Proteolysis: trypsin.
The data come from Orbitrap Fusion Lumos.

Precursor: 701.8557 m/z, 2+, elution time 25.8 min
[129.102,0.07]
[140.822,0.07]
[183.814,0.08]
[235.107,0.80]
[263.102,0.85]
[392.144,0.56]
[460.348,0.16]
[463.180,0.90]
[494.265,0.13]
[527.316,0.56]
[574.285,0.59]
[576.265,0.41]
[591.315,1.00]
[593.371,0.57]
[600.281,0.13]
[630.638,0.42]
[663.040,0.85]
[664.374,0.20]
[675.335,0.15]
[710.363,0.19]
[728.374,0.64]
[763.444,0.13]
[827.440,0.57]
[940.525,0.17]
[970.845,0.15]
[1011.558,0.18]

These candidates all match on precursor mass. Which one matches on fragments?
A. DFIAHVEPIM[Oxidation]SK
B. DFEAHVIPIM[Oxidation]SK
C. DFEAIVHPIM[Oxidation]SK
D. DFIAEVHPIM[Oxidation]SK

Candidate C: DFEAIVHPIM[Oxidation]SK.

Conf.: near certain
Labelled peaks: y4 at 494.265, y5 at 591.315, y6 at 728.374, y7 at 827.440, y8 at 940.525, y9 at 1011.558, b2 at 263.102, b3 at 392.144, b4 at 463.180, b5 at 576.265, b6 at 675.335, y1-18 at 129.102, y5-64 at 527.316, y5-17 at 574.285, y6-64 at 664.374, y6-18 at 710.363, y7-64 at 763.444, a2 at 235.107